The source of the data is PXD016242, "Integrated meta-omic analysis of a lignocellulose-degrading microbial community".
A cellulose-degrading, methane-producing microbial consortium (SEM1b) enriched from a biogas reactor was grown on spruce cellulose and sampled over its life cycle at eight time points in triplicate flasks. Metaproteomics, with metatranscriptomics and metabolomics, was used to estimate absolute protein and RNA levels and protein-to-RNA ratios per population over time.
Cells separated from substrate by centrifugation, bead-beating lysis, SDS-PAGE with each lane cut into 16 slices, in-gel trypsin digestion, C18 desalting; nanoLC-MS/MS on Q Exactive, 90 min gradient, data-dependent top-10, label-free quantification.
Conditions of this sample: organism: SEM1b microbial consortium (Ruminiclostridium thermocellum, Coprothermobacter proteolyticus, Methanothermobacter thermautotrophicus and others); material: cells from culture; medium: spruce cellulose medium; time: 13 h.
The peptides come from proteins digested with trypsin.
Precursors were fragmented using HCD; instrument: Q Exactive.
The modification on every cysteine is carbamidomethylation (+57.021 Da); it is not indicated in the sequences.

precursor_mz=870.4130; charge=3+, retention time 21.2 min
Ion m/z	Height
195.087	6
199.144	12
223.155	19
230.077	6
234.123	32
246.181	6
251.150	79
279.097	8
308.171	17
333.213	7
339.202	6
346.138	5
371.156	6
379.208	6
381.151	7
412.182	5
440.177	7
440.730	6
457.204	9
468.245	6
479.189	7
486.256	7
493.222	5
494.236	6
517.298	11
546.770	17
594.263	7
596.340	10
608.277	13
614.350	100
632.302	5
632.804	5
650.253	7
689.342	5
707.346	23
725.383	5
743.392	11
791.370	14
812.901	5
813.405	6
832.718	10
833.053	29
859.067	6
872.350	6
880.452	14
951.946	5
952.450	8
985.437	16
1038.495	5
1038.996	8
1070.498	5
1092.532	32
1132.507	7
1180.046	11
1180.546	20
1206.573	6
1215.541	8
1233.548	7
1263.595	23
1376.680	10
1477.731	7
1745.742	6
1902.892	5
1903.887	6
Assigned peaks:
- y_2, 246.181
- y_3, 333.213
- y_5, 517.298
- y_6, 614.350
- y_7, 743.392
- y_8, 880.452
- y_8++, 440.730
- y_10, 1092.532
- y_10++, 546.770
- y_11, 1206.573
- y_12, 1263.595
- y_12++, 632.302
- y_13, 1376.680
- y_14, 1477.731
- y_15++, 812.901
- y_17, 1902.892
- y_17++, 951.946
- y_22++, 1180.046
- y_23+++, 832.718
- b_2, 251.150
- b_3, 308.171
- b_4, 379.208
- b_5, 494.236
- b_6, 608.277
- b_7, 707.346
- b_9, 985.437
- b_9++, 493.222
- b_10, 1132.507
- b_11, 1233.548
- y_6-H2O, 596.340
- y_7-H2O, 725.383
- b_7-H2O, 689.342
- b_11-H2O, 1215.541
- a_2, 223.155
- int(HG), 195.087
- int(DN), 230.077
- int(YD), 279.097
- int(HGAD), 381.151
- int(PPSSV), 468.245
- int(PDHE), 479.189
- y_12++ isotope, 632.804
- y_15++ isotope, 813.405
- y_23+++ isotope, 833.053
- y_17++ isotope, 952.450
- y_22++ isotope, 1180.546
- y_17 isotope, 1903.887
Candidate: IHGADNVYDFTLGNPDHEPPSSVK
Certainty: almost certain, 99%
PTMs: none
Molecular formula: C115H169N31O39
Precursor mass error: -0.9 ppm
Matched intensity: 80%
Backbone bonds with an ion: 19 of 23
Taxon: Acetivibrio thermocellus
Observed mass: 2608.217 Da
Residues whose order the peaks leave open: Y8-D9, P15-D16, P20-S21, V23-K24